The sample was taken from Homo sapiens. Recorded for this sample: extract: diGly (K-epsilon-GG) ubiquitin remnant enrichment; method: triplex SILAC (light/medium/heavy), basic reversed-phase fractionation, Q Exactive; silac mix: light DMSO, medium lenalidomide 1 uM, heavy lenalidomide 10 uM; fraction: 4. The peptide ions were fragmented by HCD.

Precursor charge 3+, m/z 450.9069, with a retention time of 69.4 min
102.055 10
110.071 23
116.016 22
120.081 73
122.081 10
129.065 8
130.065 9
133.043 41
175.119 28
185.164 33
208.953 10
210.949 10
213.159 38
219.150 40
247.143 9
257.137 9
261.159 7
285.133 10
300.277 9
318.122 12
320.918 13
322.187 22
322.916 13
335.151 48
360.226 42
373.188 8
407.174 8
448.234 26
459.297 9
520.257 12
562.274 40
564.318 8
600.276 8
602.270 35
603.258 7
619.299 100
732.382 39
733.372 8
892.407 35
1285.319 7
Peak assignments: 175.119 y1+ | 335.151 y2+ | 448.234 y3+ | 562.274 y4+ | 619.299 y5+ | 732.382 y6+ | 892.407 y7+ | 213.159 b2+ | 360.226 b3+ | 459.297 b4+ | 318.122 y2-NH3+ | 602.270 y5-NH3+ | 185.164 a2+ | 219.150 int FV-CO | 247.143 int FV | 261.159 int LF | 373.188 int VC(cam)L | 407.174 int FVC(cam) | 520.257 int LFVC(cam) | 120.081 immonium F | 133.043 immonium C(cam)
Possible identities:
  VLFVC(cam)LGNIC(cam)R: 99%
Molecular formula: C59H99N17O15S2
Calculated mass: 1349.6948 Da
Bonds covered: 9 of 10
Organism: Homo sapiens